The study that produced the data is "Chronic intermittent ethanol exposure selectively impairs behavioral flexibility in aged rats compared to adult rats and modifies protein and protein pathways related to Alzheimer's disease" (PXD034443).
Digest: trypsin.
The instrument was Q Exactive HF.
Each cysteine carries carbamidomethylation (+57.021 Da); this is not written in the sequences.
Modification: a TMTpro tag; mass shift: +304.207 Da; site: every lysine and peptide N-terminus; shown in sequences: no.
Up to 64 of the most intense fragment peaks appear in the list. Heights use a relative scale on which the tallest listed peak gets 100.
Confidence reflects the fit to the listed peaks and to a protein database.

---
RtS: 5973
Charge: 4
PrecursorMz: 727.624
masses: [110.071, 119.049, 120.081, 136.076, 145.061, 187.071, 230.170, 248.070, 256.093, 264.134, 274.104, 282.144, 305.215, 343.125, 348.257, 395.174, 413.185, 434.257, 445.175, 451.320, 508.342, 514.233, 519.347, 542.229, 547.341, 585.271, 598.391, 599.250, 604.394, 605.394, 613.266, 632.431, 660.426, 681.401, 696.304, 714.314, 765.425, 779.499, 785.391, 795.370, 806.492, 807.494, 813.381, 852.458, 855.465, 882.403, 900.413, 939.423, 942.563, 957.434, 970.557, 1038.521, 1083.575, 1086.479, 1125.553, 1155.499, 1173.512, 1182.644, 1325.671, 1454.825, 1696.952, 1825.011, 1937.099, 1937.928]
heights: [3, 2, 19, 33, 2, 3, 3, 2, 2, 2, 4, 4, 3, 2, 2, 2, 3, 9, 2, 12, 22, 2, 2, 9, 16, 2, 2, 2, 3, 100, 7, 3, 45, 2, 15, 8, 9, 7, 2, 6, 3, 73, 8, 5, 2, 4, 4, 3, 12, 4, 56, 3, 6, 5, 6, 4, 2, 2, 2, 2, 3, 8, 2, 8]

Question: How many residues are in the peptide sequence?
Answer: Residue count: 21.

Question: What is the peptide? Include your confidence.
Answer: ELLFYPPSMEATVSGESCPGK [0.99]

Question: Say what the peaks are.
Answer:
451.320,y1+
508.342,y2+
605.394,y3+
765.425,y4+
852.458,y5+
1038.521,y7+
1125.553,y8+
1325.671,y10+
1937.928,y16+
434.257,b1+
547.341,b2+
660.426,b3+
807.494,b4+
970.557,b5+
519.347,a2+
632.431,a3+
779.499,a4+
942.563,a5+
145.061,internal SG
187.071,internal GE
248.070,internal SC
256.093,internal SGE-H2O
264.134,internal PPS-H2O
274.104,internal SGE
282.144,internal PPS
413.185,internal PPSM
445.175,internal PSME
542.229,internal PPSME
613.266,internal PPSMEA
120.081,imm F
136.076,imm Y
305.215,intact tag